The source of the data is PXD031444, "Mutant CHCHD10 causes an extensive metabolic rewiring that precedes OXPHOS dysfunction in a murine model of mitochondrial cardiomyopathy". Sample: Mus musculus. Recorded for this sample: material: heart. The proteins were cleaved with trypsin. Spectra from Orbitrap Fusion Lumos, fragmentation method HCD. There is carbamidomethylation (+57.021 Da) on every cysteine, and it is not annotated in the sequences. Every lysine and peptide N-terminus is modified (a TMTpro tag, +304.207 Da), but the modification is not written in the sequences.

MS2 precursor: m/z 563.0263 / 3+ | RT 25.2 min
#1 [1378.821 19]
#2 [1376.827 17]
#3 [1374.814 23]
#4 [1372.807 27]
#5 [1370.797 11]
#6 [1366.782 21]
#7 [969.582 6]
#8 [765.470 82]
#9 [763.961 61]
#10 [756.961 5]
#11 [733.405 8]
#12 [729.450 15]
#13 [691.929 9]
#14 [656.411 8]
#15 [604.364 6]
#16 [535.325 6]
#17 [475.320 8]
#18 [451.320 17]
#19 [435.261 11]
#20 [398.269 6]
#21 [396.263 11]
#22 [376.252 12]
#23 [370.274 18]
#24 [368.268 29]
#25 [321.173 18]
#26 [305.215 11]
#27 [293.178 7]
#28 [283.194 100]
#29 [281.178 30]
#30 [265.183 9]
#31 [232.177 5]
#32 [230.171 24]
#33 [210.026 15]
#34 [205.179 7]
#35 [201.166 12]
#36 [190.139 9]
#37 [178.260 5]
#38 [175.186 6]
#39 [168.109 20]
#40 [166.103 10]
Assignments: 451.320 (y1) | 376.252 (b1) | 305.215 (cleaved tag) | 656.411 (y6^2) | 475.320 (b2) | 733.405 (b4) | 604.364 (b3)
Possible identities: {"AVEEAKK": "probable, 90%"}
Precursor error: +4.3 ppm
Explained intensity: 10%
Bonds covered: 5 of 6
Protein: Alpha-aminoadipic semialdehyde dehydrogenase (Aldh7a1, Q9DBF1)
Location: 384-390
Protein's organism: Mus musculus
Measured neutral mass: 1686.057 Da
Order not fixed by the main ion series: A5-K6